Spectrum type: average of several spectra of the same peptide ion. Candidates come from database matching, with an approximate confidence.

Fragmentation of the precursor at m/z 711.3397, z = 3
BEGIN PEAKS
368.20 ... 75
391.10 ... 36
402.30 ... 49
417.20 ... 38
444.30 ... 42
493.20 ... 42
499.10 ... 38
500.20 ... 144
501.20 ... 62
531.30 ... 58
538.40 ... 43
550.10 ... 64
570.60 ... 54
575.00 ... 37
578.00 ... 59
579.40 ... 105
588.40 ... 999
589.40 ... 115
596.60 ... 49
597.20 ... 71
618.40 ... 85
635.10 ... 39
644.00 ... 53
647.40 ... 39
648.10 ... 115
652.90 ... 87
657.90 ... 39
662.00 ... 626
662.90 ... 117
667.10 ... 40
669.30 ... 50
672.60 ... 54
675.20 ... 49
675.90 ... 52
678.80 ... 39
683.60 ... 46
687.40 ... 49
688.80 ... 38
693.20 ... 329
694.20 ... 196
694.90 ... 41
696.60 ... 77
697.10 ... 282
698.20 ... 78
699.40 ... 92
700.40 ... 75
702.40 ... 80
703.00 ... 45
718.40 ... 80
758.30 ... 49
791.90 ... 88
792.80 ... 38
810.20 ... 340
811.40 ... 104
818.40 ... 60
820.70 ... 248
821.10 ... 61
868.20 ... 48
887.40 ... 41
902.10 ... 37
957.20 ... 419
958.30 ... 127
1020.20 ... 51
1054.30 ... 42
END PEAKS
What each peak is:
- 588.40: y11^2
- 662.00: y12^2
- 957.20: b8
- 810.20: b7
- 697.10: b6
- 820.70: y15^2
- 958.30: b8+i
- 579.40: y11-H2O^2
- 791.90: y14^2
- 652.90: y12-H2O^2
- 618.40: y6
- 718.40: y13^2
- 698.20: b6+i
- 550.10: b5
- 818.40: y8
- 1054.30: b9
Putative peptide: Q(-17.03)MSYGFLFPPYLSSSPEAK
Match confidence: 0.99
Modifications: cyclisation to pyroglutamate on Q1 | Matched intensity: 54% | From protein: Autotaxin (Enpp2, Q64610) | Species: Rattus norvegicus

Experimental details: Material from Rattus norvegicus was analysed. The data were collected using CID fragmentation. The fragment scans are low resolution (about ±0.5 m/z).